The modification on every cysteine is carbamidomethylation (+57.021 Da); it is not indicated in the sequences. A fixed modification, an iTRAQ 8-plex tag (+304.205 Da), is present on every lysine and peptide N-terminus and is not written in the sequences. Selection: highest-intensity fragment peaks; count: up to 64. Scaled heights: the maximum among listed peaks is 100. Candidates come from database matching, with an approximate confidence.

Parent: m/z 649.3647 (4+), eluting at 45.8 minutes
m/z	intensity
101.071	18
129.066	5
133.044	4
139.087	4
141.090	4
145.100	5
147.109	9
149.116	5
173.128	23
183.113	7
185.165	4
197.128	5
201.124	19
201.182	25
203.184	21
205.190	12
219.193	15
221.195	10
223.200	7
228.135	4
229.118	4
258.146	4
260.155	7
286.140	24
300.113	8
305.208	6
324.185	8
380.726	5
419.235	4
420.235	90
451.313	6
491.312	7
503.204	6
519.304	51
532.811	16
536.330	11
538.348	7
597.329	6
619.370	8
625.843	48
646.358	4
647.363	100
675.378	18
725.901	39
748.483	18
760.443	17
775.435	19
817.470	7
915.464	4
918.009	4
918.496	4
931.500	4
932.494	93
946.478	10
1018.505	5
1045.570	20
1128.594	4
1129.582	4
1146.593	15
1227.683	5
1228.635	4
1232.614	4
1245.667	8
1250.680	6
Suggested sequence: DVQIGDIVTVGECRPLSK
Confidence: 0.99
Other contenders: none found
PTMs: only the fixed ones
Molecular formula: C98[13C]14H192N30[15N]2O35S
Precursor mass error: -2.4 ppm
Share of listed intensity explained: 75%
Backbone bonds with an ion: 15 of 17
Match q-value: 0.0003
Protein match: Small ribosomal subunit protein uS17 (RPS11, A0A452GB27)
Position in protein: 119-136
Protein's organism: Capra hircus
Order not fixed by the main ion series: C13-R14, P15-L16
Peak identities: {"y1": 451.31, "y2": 538.35, "y4": 748.48, "y6++": 532.81, "y7++": 597.33, "y8": 1250.68, "y8++": 625.84, "y9++": 675.38, "y10++": 725.90, "y11++": 775.44, "y14++": 918.01, "b1": 420.24, "b2": 519.30, "b3": 647.36, "b4": 760.44, "b5": 817.47, "b6": 932.49, "b7": 1045.57, "b6-NH3": 915.46, "b9-H2O": 1227.68, "a2": 491.31, "a3": 619.37, "int VT-CO": 173.13, "int VT-H2O": 183.11, "int VT": 201.12, "int VQ": 228.14, "int DI": 229.12, "int TVG": 258.15, "int IGD": 286.14, "int GECR": 503.20, "imm. Q": 101.07, "imm. C(cam)": 133.04, "whole tag": 305.21}

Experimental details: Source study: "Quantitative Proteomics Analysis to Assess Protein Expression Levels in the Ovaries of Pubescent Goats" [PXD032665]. Sample source (organism): Capra hircus. Experimental condition: strain: Anhui white goat; material: ovary; itraq mix: prepubertal and pubertal ovaries. The proteins underwent trypsin digestion. Instrument used: Q Exactive HF.